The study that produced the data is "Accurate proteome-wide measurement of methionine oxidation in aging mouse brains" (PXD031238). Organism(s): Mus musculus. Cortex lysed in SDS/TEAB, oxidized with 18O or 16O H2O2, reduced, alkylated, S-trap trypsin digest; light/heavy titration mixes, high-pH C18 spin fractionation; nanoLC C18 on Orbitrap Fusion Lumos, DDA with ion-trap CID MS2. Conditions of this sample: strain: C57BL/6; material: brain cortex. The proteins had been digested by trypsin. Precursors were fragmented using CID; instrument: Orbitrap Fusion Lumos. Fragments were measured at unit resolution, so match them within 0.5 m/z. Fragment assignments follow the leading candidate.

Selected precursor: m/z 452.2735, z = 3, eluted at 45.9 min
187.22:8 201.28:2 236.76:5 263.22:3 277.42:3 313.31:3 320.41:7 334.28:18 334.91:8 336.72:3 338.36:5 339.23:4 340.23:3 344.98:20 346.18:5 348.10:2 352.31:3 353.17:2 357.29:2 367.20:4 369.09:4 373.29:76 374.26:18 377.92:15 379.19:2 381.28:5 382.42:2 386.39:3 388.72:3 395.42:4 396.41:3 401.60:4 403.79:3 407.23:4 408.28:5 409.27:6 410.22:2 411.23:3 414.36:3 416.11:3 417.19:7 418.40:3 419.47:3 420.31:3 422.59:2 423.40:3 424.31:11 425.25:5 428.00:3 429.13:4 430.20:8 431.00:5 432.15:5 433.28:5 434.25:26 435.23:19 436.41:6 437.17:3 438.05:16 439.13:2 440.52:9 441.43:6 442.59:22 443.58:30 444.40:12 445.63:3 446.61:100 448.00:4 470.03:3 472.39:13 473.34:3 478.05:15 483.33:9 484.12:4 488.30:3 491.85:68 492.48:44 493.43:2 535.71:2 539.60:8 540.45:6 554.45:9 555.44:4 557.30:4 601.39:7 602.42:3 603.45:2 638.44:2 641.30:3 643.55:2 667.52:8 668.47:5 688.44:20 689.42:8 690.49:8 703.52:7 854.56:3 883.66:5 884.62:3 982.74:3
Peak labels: 373.29 y3+ +PTR | 187.22 y3++ | 472.39 y4+ +V | 601.39 y5+ +E | 688.44 y6+ +S | 344.98 y6++ | 313.31 b3+ +KLA | 554.45 b5+ +QL | 667.52 b6+ +L | 334.28 b6++ | 377.92 b7++ +S | 883.66 b8+ +E | 442.59 b8++ | 982.74 b9+ +V | 491.85 b9++ | 424.31 b4-NH3+ | 446.61 prec-H2O+++ | 374.26 y3+ M+1 | 473.34 y4+ M+1 | 555.44 b5+ M+1 | 602.42 y5+ M+1 | 689.42 y6+ M+1 | 884.62 b8+ M+1
Putative peptide: KLAQLLSEVPTR, 0.99
Mods: none | Chemical formula: C60H107N17O18 | Calculated mass: 1353.7980 Da | Precursor error: +0.5 ppm | Cleavages seen: 6 of 11 | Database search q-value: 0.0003 | Measured neutral mass: 1353.799 Da | Stretches of unproven order: K1-A3, Q4-L5, P10-R12